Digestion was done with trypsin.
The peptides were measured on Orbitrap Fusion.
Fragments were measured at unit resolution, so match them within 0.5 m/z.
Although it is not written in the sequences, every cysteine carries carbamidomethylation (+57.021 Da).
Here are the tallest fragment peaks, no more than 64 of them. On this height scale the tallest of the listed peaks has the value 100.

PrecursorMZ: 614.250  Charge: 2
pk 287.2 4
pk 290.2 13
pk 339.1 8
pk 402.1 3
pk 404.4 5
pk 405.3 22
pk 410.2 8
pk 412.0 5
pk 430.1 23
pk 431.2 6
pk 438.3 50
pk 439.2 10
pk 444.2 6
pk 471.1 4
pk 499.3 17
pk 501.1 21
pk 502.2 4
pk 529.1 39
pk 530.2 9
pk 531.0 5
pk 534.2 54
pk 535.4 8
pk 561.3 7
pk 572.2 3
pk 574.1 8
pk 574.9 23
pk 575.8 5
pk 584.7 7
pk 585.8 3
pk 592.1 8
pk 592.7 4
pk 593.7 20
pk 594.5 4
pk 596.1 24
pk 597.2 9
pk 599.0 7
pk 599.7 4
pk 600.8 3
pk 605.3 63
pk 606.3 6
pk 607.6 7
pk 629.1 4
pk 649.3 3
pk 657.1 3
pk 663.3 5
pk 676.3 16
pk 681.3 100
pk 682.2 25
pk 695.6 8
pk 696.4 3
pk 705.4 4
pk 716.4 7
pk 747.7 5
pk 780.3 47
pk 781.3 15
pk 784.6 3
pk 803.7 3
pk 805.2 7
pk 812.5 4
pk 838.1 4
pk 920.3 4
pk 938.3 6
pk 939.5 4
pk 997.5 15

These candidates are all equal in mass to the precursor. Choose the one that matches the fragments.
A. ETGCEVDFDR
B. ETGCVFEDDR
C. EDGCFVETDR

B, i.e. ETGCVFEDDR.

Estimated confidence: 0.99
Peak annotations: 290.2 (y2), 405.3 (y3), 430.1 (b4-18), 431.2 (b4-18 13C), 499.3 (y8^2), 534.2 (y4), 605.3 (prec-18^2), 663.3 (y5-18), 676.3 (b6-18), 681.3 (y5), 682.2 (y5 13C), 780.3 (y6), 781.3 (y6 13C), 920.3 (b8-18), 938.3 (b8), 939.5 (b8 13C), 997.5 (y8)